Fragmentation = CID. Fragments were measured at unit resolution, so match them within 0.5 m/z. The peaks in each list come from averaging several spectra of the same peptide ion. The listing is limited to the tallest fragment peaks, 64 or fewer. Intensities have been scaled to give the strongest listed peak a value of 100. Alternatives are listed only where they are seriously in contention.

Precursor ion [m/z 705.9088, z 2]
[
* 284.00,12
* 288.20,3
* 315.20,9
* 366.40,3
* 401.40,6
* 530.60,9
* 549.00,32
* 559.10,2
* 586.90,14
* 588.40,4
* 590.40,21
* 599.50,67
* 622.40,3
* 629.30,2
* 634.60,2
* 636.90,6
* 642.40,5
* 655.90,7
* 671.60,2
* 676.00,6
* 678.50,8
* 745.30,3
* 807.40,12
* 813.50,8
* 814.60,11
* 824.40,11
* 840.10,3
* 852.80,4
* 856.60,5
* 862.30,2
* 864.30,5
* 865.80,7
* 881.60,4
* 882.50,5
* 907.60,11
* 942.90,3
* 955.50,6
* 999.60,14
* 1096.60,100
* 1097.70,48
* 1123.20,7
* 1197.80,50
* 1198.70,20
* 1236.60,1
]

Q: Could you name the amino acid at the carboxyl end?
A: Arginine, R.

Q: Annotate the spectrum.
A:
y2: 288.20
b3: 315.20
y3: 401.40
y4: 530.60
y9^2+: 549.00
y10-H2O^2+: 590.40
y10^2+: 599.50
b7-NH3: 807.40
y7: 813.50
b7: 824.40
b8: 881.60
y8: 999.60
y9: 1096.60
y9 M+1: 1097.70
y10: 1197.80
y10 M+1: 1198.70
b11: 1236.60

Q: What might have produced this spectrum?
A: NVTPWLLGELLR (99%)